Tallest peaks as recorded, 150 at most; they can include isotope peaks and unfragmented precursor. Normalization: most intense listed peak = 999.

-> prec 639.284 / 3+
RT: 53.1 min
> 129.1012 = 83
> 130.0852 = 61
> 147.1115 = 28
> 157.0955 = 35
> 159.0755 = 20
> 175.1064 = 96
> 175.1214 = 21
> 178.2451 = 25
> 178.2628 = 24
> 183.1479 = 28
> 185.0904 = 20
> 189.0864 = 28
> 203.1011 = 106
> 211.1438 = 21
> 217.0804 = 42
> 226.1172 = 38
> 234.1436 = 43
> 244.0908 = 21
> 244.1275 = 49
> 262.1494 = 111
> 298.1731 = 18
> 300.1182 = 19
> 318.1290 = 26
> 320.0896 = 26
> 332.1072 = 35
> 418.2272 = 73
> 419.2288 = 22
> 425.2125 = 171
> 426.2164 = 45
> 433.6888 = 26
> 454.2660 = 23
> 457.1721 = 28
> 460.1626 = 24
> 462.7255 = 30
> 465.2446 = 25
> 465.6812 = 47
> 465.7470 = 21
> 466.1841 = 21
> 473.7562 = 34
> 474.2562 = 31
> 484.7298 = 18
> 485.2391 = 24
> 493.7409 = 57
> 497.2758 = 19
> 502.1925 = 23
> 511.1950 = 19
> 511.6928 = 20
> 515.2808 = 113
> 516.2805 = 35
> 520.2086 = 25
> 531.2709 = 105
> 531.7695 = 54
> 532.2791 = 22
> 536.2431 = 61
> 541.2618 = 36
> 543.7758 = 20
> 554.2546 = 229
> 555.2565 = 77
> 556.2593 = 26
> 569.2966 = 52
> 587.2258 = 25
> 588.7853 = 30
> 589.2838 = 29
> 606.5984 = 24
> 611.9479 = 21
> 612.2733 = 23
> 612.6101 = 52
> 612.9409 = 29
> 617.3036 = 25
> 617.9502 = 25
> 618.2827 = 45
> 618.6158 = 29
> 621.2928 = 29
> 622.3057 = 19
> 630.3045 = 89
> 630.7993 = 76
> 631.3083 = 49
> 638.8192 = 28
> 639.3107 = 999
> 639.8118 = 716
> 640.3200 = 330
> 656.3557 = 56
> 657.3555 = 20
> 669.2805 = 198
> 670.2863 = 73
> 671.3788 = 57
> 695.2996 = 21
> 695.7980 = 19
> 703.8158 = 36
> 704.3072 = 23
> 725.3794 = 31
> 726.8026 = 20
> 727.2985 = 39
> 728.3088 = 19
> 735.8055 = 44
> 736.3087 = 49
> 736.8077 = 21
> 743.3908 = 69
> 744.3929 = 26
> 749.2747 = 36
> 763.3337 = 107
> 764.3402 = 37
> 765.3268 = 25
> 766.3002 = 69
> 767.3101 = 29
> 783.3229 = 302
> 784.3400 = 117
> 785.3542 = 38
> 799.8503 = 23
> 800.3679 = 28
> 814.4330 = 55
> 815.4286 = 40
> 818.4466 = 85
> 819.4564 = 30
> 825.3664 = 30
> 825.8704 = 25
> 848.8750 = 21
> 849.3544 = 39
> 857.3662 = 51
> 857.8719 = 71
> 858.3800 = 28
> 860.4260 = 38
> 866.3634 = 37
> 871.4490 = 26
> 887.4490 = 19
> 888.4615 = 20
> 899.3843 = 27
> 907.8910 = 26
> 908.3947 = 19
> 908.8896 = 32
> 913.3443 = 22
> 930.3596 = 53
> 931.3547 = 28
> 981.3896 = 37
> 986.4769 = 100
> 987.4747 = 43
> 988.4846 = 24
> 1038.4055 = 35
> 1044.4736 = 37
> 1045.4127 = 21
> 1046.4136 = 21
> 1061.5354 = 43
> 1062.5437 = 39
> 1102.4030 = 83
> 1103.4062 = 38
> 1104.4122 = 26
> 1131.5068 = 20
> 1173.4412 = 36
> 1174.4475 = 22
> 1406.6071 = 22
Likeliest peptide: TTDKPLSAGDM[Oxidation]NDEYSR (secure, 99%)
PTMs: oxidation on M11 | Chemical formula: C77H122N22O33S | Monoisotopic mass: 1914.8265 Da | Intensity explained: 43% | Backbone bonds with an ion: 15 of 16 | Measured neutral mass: 1914.830 Da | Residues whose order the peaks leave open: P5-L6
Fragment matches:
159.0755 internal SA
175.1064 a2
175.1214 y1
183.1479 internal PL-CO
185.0904 b2-H2O
189.0864 internal TD-CO
203.1011 b2
211.1438 internal PL
217.0804 internal TD
244.0908 internal AGD
244.1275 internal DK
262.1494 y2
298.1731 internal PLS
300.1182 b3-H2O
318.1290 b3
320.0896 internal GDM[Oxidation]
425.2125 y3
426.2164 y3 13C
454.2660 internal DKPL
457.1721 y7-NH3++
465.6812 y7++
466.1841 y7++ 13C
484.7298 b10-H2O++
493.7409 b10++
536.2431 y4-H2O
541.2618 internal PLSAGD
554.2546 y4
555.2565 y4 13C
556.2593 y4 13C2
587.2258 y10++
617.9502 p-CH4SO+++
618.2827 p-CH4SO+++ 13C
618.6158 p-CH4SO+++ 13C2
656.3557 b6
657.3555 b6 13C
669.2805 y5
670.2863 y5 13C
725.3794 b7-H2O
726.8026 y13-H2O++
727.2985 y13-NH3++
735.8055 y13++
736.3087 y13++ 13C
736.8077 y13++ 13C2
743.3908 b7
744.3929 b7 13C
766.3002 y6-NH3
767.3101 y6-NH3 13C
783.3229 y6
799.8503 y14++
814.4330 b8
825.3664 y15-CH4SO++
825.8704 y15-CH4SO++ 13C
857.3662 y15++
857.8719 y15++ 13C
858.3800 y15++ 13C2
866.3634 y7-CH4SO
871.4490 b9
899.3843 y16-NH3++
907.8910 y16++
908.3947 y16++ 13C
908.8896 y16++ 13C2
930.3596 y7
931.3547 y7 13C
981.3896 y8-CH4SO
986.4769 b10
987.4747 b10 13C
988.4846 b10 13C2
1038.4055 y9-CH4SO
1102.4030 y9
1103.4062 y9 13C
1104.4122 y9 13C2
1173.4412 y10
1174.4475 y10 13C
1406.6071 y13-CH4SO

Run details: Proteolysis was carried out with trypsin. Peptide fragmentation: HCD.